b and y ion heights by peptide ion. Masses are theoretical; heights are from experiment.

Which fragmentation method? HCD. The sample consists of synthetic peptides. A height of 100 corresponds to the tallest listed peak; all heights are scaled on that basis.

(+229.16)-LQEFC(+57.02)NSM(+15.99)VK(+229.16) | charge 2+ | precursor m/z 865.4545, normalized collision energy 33
343.254,85 b1;
376.276,100 y1;
471.313,50 b2;
475.344,35 y2;
600.355,68 b3;
622.380,7 y3;
709.412,13 y4;
747.424,34 b4;
823.455,10 y5;
907.455,16 b5;
983.485,7 y6;
1021.497,19 b6;
1108.529,14 b7;
1130.554,11 y7;
1255.565,4 b8;
1354.633,5 b9;
1387.655,6 y9

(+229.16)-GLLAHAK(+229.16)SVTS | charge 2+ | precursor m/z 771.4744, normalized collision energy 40
287.192,53 b1;
400.276,87 b2;
513.360,89 b3;
575.379,35 b7^2+;
584.397,100 b4;
618.895,32 b8^2+;
668.429,16 b9^2+;
718.953,5 b10^2+;
721.456,50 b5;
750.456,22 y5;
792.493,35 b6;
821.493,39 y6;
958.552,23 y7;
1029.589,14 y8

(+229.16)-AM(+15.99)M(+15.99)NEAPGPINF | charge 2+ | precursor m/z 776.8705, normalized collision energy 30
166.086,3 y1;
280.129,18 y2;
301.207,2 b1;
448.243,3 b2;
490.266,13 y4;
547.287,4 y5;
595.278,3 b3;
644.340,65 y6;
709.321,3 b4;
715.377,3 y7;
838.364,24 b5;
844.420,2 y8;
909.401,100 b6;
1063.475,15 b8;
1273.612,6 b10

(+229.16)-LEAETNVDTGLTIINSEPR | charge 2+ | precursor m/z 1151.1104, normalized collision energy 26
272.172,100 y2;
343.254,50 b1;
472.297,67 b2;
543.334,33 b3;
602.289,17 y5;
672.377,67 b4;
715.373,17 y6;
773.424,33 b5;
887.467,33 b6;
986.536,33 b7;
1099.611,17 y10;
1101.562,100 b8;
1200.658,100 y11;
1202.610,17 b9;
1315.685,33 y12;
1528.797,17 y14;
1629.844,17 y15

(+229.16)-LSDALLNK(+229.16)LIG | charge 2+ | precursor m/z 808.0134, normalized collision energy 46
343.254,22 b1;
430.286,11 b2;
545.313,100 b3;
616.350,61 b4;
657.413,10 b8^2+;
659.465,7 y4;
713.955,3 b9^2+;
729.434,48 b5;
773.508,9 y5;
842.518,20 b6;
886.592,4 y6;
956.561,17 b7;
1070.714,2 y8;
1272.772,2 y10

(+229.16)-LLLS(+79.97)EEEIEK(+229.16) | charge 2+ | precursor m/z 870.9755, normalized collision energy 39
343.254,100 b1;
376.276,63 y1;
456.338,74 b2;
505.318,34 y2;
569.422,20 b3;
618.402,22 y3;
747.445,15 y4;
876.488,9 y5;
1005.530,4 y6

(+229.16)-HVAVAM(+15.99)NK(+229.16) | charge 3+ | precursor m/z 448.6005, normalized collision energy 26
233.652,21 b2^2+;
245.663,3 y2^2+;
269.171,65 b3^2+;
318.705,74 b4^2+;
319.181,26 y3^2+;
354.224,65 b5^2+;
354.699,25 y4^2+;
367.229,18 b1;
376.276,38 y1;
404.233,5 y5^2+;
427.741,22 b6^2+;
466.298,24 b2;
484.763,6 b7^2+;
490.319,100 y2;
537.335,97 b3;
636.403,54 b4;
637.354,38 y3;
707.440,33 b5;
708.391,32 y4

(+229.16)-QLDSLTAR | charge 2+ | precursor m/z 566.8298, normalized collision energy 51
175.119,97 y1;
246.156,16 y2;
347.204,8 y3;
358.229,72 b1;
460.288,5 y4;
471.313,22 b2;
547.320,39 y5;
586.340,100 b3;
662.347,4 y6;
673.372,39 b4;
775.431,2 y7;
786.456,3 b5